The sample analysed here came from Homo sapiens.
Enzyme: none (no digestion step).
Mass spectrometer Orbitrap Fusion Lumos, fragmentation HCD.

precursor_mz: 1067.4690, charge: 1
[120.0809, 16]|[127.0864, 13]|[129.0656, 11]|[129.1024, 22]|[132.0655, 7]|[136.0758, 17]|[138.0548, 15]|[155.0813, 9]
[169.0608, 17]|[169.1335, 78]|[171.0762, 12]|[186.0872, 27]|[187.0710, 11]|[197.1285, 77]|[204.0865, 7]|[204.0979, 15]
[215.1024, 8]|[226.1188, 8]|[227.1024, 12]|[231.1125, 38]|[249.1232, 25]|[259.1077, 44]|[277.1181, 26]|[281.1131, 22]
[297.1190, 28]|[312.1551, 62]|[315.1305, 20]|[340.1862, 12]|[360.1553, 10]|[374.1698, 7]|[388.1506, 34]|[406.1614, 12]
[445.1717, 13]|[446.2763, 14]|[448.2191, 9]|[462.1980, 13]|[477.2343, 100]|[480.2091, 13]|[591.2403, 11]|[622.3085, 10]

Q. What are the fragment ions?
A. [(281.1131, "y2"), (477.2343, "y4"), (277.1181, "b2"), (406.1614, "b3"), (591.2403, "b5"), (445.1717, "b4-H2O"), (249.1232, "a2"), (297.1190, "int(EGQ-H2O)"), (312.1551, "int(PVD)"), (315.1305, "int(EGQ)"), (462.1980, "int(FEGQ)"), (120.0809, "immonium F")]

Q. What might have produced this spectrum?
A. EFEGQPVDF
Est. probability: 99%

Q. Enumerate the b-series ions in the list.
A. b2, b3 and b5.

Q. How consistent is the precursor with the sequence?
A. Calculation gives m/z 1067.4680, hence an error of +0.9 ppm.

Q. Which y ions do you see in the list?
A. y2 and y4.